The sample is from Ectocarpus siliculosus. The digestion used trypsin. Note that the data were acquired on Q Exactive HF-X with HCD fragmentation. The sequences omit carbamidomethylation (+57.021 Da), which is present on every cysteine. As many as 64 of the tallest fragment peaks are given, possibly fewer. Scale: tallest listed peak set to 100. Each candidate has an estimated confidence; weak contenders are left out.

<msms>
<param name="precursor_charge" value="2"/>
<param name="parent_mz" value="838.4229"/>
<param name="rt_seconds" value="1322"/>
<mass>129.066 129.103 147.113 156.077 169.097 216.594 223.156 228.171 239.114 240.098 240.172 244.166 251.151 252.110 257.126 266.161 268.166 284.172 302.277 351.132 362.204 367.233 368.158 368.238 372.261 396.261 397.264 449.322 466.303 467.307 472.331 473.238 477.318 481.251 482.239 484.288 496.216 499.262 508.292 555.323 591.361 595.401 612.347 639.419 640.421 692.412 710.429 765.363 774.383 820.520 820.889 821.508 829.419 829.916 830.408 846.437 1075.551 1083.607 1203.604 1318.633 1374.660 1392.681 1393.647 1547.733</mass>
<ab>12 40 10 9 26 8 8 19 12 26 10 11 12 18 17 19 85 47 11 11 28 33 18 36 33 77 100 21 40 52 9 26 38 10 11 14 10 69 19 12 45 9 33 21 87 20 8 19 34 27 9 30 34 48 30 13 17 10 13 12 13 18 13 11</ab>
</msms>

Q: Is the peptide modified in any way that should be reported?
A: No modifications to list.

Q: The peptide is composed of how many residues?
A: Peptide length = 14 residues.

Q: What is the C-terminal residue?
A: The residue is lysine (K).

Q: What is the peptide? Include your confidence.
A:
- KTQDQTQYQASLHK - very strong, 99%

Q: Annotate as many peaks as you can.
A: y1 147.113, y2 284.172, y3 397.264, y4 484.288, y5 555.323, y7 846.437, y9 1075.551, y10 1203.604, y11 1318.633, y13 1547.733, y13++ 774.383, b4 473.238, b7 830.408, b12 1392.681, b13++ 765.363, y1-H2O 129.103, y2-H2O 266.161, b12-H2O 1374.660, p-H2O++ 829.419, p-NH3++ 829.916

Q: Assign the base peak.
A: The peak at m/z 397.264 belongs to y3, i.e. the last 3 residues (LHK), charge 1+.

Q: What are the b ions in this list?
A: b4, b7, b12 and b13.